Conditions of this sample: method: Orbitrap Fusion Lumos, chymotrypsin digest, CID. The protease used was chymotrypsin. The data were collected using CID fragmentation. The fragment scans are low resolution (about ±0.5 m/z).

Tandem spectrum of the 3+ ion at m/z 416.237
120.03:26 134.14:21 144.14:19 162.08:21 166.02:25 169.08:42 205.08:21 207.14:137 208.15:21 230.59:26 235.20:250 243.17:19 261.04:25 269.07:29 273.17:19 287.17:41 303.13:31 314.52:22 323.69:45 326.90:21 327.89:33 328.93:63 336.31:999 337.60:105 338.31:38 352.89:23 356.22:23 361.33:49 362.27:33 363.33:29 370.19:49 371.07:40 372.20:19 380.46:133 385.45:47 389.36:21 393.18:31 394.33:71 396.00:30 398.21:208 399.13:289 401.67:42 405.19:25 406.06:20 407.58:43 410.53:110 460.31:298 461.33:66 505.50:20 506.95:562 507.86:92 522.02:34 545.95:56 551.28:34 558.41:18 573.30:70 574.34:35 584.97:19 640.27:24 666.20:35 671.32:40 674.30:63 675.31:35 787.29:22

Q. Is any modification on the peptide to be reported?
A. No modification to report.

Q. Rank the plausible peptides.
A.
- FSPKDVLVRW, 99%

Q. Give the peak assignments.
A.
336.31,y5^2
506.95,y8^2
460.31,y3 or b4
235.20,b2
207.14,a2
410.53,prec-H2O^3
337.60,b6^2
573.30,y4
674.30,b6
361.33,y2
675.31,b6+i
574.34,y4+i
205.08,y1

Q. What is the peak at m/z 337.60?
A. m/z 337.60 = b6^2; the first 6 residues (FSPKDV), charge 2+.